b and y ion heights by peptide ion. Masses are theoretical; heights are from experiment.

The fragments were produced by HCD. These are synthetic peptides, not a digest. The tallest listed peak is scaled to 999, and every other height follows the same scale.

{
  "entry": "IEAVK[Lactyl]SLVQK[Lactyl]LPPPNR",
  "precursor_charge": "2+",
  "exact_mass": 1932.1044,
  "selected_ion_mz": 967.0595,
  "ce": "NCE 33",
  "mz_values": [175.119,243.134,314.171,386.215,413.239,483.267,580.320,613.356,693.404,700.388,813.472,893.520,912.540,1021.579,1120.647,1233.731,1240.715,1320.763,1520.880,1619.948],
  "intensity_values": [55,98,144,42,30,149,999,33,121,37,24,98,25,153,183,90,33,220,122,23],
  "ann": ["y1","b2","b3","y3","b4","y4","y5","b5","y6","b6","b7","y7","b8","y8","y9","y10","b10","y11","y12","y13"]
}

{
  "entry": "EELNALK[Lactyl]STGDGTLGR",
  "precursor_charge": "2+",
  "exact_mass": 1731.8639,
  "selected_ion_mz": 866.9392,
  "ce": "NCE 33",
  "mz_values": [175.119,232.140,259.092,345.224,372.177,446.272,486.219,503.294,557.257,588.815,618.321,670.341,675.342,776.390,863.422,870.457,1063.538,1176.622,1247.659,1361.702,1474.786],
  "intensity_values": [55,88,245,50,48,30,38,428,172,17,60,40,200,243,999,19,886,514,240,190,43],
  "ann": ["y1","y2","b2","y3","b3","y4","b4","y5","b5","y11 2+","y6","b6","y7","y8","y9","b7","y10","y11","y12","y13","y14"]
}

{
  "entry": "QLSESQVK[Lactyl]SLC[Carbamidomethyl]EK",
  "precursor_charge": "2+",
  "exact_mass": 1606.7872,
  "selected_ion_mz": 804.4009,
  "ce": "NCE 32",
  "mz_values": [147.113,242.150,276.155,329.182,458.225,545.257,673.315,772.384,972.500,1059.532,1150.577,1172.616,1332.646,1461.689],
  "intensity_values": [520,999,518,420,61,250,143,97,15,6,11,18,4,6],
  "ann": ["y1","b2","y2","b3","b4","b5","b6","b7","b8","b9","y9","b10","b11","b12"]
}

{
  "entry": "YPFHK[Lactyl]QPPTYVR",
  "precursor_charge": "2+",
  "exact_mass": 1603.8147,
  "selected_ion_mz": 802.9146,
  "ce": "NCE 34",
  "mz_values": [175.119,261.123,274.187,408.192,437.216,545.251,599.322,635.351,721.383,732.404,745.367,860.462,873.425,970.478,1060.579,1197.637,1344.706],
  "intensity_values": [999,90,115,37,31,88,285,428,161,888,91,354,183,55,563,248,210],
  "ann": ["y1","b2","y2","b3","b6 2+","b4","y9 2+","y5","y11 2+","y6","b5","y7","b6","b7","y8","y9","y10"]
}

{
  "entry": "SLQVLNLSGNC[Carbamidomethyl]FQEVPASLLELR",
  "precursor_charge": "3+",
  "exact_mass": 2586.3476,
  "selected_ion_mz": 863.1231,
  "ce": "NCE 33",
  "mz_values": [175.119,201.123,288.203,329.182,417.246,428.250,449.771,530.330,541.334,643.414,730.446,768.461,801.483,898.536,997.604,1126.647,1254.705,1333.657,1401.774],
  "intensity_values": [195,182,113,179,29,105,54,37,52,23,55,50,55,999,109,112,78,24,24],
  "ann": ["y1","b2","y2","b3","y3","b4","y8 2+","y4","b5","y5","y6","b7","y7","y8","y9","y10","y11","b12","y12"]
}

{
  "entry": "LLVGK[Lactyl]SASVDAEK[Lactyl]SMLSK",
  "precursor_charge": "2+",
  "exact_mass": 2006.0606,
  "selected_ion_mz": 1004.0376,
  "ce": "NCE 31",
  "mz_values": [147.113,227.175,234.145,326.244,347.229,383.265,464.279,478.269,557.311,565.301,583.381,669.334,670.413,741.451,765.406,765.417,812.909,828.483,830.927,841.419,890.953,894.460,927.551,947.496,965.497,1042.578,1080.524,1179.593,1242.658,1266.625,1337.662,1424.694,1624.810,1681.831,1780.900],
  "intensity_values": [197,999,470,160,200,74,16,188,25,219,295,14,49,8,248,248,43,15,73,146,141,178,18,12,503,7,494,139,50,580,588,729,112,478,41],
  "ann": ["y1","b2","y2","b3","y3","b4","b9 2+","y4","b11 2+","y5","b5","y12 2+","b6","b7","b14 2+","y6","y14 2+","b8","b15 2+","y15 2+","y16 2+","y7","b9","y17 2+","y8","b10","y9","y10","b12","y11","y12","y13","y14","y15","y16"]
}